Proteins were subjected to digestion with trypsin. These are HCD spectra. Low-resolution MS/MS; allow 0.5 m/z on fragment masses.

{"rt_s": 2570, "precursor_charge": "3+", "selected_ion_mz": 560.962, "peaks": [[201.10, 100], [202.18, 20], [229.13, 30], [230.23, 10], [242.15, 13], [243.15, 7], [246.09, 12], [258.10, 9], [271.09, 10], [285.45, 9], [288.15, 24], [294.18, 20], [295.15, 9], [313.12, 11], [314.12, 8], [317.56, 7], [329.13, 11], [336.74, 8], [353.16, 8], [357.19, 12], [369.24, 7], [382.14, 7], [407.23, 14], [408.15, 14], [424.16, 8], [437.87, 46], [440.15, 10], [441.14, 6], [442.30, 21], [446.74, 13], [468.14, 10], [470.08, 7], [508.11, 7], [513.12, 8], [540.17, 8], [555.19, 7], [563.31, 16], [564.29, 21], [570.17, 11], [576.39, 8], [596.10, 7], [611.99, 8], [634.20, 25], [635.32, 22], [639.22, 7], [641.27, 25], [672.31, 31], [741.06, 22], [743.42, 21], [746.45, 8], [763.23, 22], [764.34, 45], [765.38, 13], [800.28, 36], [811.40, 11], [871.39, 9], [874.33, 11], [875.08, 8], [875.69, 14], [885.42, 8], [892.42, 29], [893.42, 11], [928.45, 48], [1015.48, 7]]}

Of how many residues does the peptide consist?
Number of residues: 14.

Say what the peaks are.
b2 201.10
y2-17 or y4^2+ 271.09
y2 288.15
y8^2+ 508.11
y4 540.17
precursor-18^3+ 555.19
y9^2+ 576.39
y10^2+ 634.20
y12^2+ 741.06
y7 885.42

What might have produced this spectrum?
SITLDHEFVVHDIR [confident, 99%]

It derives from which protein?
Putative septation protein SpoVG (spoVG, P28015), residues 22 to 35.

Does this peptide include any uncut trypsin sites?
Missed sites: 0.